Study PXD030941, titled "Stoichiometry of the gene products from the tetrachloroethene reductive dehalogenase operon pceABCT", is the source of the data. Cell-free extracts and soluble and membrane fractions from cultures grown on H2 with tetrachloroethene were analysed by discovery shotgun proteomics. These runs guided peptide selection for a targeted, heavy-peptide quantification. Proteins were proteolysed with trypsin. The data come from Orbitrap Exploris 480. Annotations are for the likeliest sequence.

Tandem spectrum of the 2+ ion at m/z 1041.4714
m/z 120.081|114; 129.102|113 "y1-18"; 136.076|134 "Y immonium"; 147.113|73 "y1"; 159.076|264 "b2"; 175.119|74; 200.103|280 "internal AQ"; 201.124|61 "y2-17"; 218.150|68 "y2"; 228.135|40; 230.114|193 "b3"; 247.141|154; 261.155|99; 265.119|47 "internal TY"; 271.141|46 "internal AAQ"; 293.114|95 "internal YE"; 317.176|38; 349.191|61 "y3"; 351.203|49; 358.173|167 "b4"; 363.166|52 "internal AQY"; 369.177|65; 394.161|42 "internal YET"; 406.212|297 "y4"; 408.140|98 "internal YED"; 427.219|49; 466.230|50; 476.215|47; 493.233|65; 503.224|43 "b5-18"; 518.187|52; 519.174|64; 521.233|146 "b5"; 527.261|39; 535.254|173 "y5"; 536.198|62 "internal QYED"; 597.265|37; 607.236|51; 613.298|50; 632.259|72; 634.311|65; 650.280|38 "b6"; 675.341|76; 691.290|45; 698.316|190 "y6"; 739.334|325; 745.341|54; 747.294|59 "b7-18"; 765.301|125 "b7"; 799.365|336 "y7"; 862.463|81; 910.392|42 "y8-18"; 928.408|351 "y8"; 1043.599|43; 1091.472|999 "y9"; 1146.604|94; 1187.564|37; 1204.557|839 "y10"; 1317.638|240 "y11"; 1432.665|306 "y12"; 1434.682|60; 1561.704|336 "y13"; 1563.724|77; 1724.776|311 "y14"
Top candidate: SAAQYEDIIYETYEGMAK
Estimated confidence: 99%
Chemical formula: C92H136N20O33S
Share of listed intensity explained: 76%
Bond coverage: 16 of 17